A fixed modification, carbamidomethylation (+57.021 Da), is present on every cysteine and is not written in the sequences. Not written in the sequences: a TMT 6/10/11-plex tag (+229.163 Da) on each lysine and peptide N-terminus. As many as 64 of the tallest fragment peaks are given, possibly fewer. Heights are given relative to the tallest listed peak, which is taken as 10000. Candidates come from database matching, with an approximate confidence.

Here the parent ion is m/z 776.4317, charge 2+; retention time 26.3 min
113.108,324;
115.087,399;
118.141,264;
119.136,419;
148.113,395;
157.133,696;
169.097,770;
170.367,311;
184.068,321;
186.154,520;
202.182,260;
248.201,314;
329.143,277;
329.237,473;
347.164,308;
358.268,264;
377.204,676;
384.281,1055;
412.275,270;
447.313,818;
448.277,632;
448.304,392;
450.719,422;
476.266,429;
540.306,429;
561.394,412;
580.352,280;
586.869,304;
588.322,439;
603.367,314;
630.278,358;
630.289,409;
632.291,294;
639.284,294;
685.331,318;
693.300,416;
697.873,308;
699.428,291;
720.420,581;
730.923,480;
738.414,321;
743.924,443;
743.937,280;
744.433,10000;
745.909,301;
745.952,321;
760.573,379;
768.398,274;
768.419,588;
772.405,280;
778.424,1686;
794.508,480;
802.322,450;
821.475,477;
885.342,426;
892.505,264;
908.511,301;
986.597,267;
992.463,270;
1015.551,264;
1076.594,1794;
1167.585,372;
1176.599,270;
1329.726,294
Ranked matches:
1. M(ox)VPASTCIAK (99%)
PTMs: oxidation on M1
Chemical formula: C61[13C]8H120N14[15N]2O19S2
Precursor mass error: -5.0 ppm
Matched intensity: 44%
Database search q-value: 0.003
Cleavage: one end was not made by the enzyme
Order not fixed by the main ion series: P3-A4
Identified fragments:
y2: 447.313
y4: 720.420
y5: 821.475
y6: 908.511
y8: 1076.594
b1: 377.204
b2: 476.266
b7: 992.463
b9: 1176.599
b2-CH4SO: 412.275
a2: 448.277
precursor-CH4SO++: 744.433

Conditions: EVs isolated from culture medium; proteins extracted with an exosome protein kit, reduced with DTT, alkylated with iodoacetamide, trypsin digested, C18 desalted, TMT labelled, HPLC fractionated, LC-MS/MS, MaxQuant. Recorded for this sample: organism: Haematococcus pluvialis; material: extracellular vesicles from culture medium; treatment: high light (350 µmol/m2/s) and sodium acetate (45 mM) stress; extract: exosome protein extraction kit, tryptic peptides; method: TMT labelling, HPLC fractionation, LC-MS/MS. The peptides come from proteins digested with trypsin.